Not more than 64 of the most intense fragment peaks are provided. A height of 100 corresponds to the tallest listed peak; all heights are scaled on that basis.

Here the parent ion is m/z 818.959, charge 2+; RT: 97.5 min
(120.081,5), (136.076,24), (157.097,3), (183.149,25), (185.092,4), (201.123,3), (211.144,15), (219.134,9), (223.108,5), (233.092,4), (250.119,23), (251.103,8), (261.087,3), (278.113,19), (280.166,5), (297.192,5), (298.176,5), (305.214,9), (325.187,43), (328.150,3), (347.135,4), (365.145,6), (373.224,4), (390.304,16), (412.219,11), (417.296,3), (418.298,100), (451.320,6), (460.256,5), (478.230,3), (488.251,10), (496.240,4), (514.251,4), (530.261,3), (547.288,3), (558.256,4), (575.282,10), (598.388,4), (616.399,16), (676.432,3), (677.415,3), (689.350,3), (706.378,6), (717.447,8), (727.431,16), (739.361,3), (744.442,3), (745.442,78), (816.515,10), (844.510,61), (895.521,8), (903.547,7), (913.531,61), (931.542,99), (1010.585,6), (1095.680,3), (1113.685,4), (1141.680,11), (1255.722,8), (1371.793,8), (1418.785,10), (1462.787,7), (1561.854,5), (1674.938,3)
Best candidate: (+304.21)-LPTEVSPINYSL
Est. probability: 0.99
PTMs: a TMTpro tag on the N-terminus
Backbone bonds with an ion: 8 of 11
Protein match: Aminopeptidase (Npepps, F1M9V7)
Protein positions: 55-66
Measured neutral mass: 1635.903 Da
Assignments:
* 219.134 = y2 +SL
* 496.240 = y4 +NY
* 706.378 = y6 +PI
* 418.298 = b1 +(+304.21)-L
* 616.399 = b3 +PT
* 745.442 = b4 +E
* 844.510 = b5 +V
* 931.542 = b6 +S
* 1141.680 = b8 +PI
* 1255.722 = b9 +N
* 1418.785 = b10 +Y
* 201.123 = y2-H2O
* 478.230 = y4-H2O
* 689.350 = y6-NH3
* 598.388 = b3-H2O
* 727.431 = b4-H2O
* 913.531 = b6-H2O
* 1010.585 = b7-H2O
* 390.304 = a1
* 717.447 = a4
* 816.515 = a5
* 903.547 = a6
* 1113.685 = a8
* 157.097 = int. SP-CO
* 183.149 = int. PI-CO
* 185.092 = int. SP
* 211.144 = int. PI
* 223.108 = int. YS-CO
* 233.092 = int. YS-H2O
* 250.119 = int. NY-CO
* 251.103 = int. YS
* 278.113 = int. NY
* 280.166 = int. SPI-H2O
* 298.176 = int. SPI
* 325.187 = int. PIN
* 328.150 = int. PTE
* 347.135 = int. NYS-H2O
* 365.145 = int. NYS
* 412.219 = int. SPIN
* 488.251 = int. PINY
* 514.251 = int. PTEVS
* 575.282 = int. PINYS
* 136.076 = Y immonium
* 305.214 = whole tag

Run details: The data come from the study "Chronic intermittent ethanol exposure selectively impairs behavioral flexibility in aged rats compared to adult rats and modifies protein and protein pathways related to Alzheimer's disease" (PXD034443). Biological source: Rattus norvegicus. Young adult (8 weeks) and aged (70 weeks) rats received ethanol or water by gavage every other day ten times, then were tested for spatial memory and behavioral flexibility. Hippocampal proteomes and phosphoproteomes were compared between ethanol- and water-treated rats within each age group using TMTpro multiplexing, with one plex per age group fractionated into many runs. Sample conditions: material: hippocampus; time: aged (70 weeks old at start); tmt mix: ethanol gavage and water gavage rats; fraction: 4. Cleaved with trypsin. The instrument in this experiment was Q Exactive HF.